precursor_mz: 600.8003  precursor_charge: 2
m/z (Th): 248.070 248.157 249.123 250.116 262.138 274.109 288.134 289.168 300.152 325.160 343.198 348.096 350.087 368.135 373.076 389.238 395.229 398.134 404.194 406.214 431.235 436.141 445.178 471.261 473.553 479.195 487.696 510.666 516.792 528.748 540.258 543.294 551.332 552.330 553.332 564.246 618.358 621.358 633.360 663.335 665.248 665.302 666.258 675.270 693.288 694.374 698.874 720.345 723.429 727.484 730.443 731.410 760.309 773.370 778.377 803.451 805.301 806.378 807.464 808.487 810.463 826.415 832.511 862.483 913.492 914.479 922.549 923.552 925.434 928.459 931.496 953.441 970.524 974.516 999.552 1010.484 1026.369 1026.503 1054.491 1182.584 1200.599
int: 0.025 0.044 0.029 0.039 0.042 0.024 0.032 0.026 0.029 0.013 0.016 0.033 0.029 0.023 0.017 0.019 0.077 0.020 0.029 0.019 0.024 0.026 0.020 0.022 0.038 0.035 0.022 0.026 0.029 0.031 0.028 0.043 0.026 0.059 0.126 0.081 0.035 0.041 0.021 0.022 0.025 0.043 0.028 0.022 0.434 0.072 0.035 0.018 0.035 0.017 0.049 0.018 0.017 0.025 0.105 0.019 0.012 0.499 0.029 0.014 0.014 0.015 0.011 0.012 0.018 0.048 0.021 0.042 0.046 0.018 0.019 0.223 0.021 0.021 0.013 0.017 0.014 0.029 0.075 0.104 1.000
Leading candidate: M[+15.9949]T[-18.0106]YIGEIFTK
P(correct): 90%
Alternative assignments: none close
Modifications: oxidation on M1 and dehydration on T2; Elemental formula: C56H85N11O16S; Error: -3.0 ppm; Share of listed intensity explained: 58%; Order not shown by the fragments: M1-T2
Fragment annotation: y2+ (248.157), IGE internal (300.152), y3+ (395.229), b5+ (564.246), b6-H2O+ (675.270), b6+ (693.288), y6+ (694.374), a7+ (778.377), b7+ (806.378), y7+ (807.464), b8+ (953.441), y8+ (970.524), b9+ (1054.491), precursor+ (1200.599)

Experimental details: The biological source of the sample is Mus musculus. Recorded for this sample: material: sperm from caudal epididymis; time: 8 weeks old; multiplexed genotypes: Tmem232 knockout and wild type. Digestion of the proteins employed trypsin. Measured on timsTOF Pro. Fragments with a clear isotope pattern were recalculated as singly charged ions.